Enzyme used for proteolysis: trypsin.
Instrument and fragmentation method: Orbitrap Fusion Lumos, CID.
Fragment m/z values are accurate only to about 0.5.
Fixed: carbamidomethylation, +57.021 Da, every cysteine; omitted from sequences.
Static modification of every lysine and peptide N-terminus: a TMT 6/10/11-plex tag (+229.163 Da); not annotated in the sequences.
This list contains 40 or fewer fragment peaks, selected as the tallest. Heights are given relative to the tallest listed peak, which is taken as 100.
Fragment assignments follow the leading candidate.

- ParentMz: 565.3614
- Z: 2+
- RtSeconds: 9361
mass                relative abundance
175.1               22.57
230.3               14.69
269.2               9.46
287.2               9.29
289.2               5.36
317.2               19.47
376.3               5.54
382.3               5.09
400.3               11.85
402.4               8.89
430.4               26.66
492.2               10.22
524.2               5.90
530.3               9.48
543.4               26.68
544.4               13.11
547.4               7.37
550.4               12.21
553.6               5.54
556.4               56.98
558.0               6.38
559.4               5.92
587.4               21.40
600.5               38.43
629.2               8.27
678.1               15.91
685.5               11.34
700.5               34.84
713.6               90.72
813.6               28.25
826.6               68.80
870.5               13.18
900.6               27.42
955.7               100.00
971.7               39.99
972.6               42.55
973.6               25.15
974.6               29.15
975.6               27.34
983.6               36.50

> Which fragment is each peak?
b7 at 955.7, b5 at 713.6, b6 at 826.6, precursor-18^2+ at 556.4, b4 at 600.5, y6 at 700.5, y7 at 813.6, b3 at 543.4, b2 at 430.4, y1 at 175.1, y5 at 587.4, b1 at 317.2, y3-17 at 400.3, a5 at 685.5, y4 at 530.3, y2-17 at 287.2, a2 at 402.4, a1 at 289.2

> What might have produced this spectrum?
SILGLLER
Assignment confidence: 99%

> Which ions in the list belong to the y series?
y1, y4, y5, y6 and y7.

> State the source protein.
Mitogen-activated protein kinase kinase kinase kinase 1 (MAP4K1, Q92918), residues 566 to 573.

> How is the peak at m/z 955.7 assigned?
m/z 955.7, ion b7, the first 7 residues (SILGLLE), charge 1+.

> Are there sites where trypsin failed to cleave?
Missed sites: 0.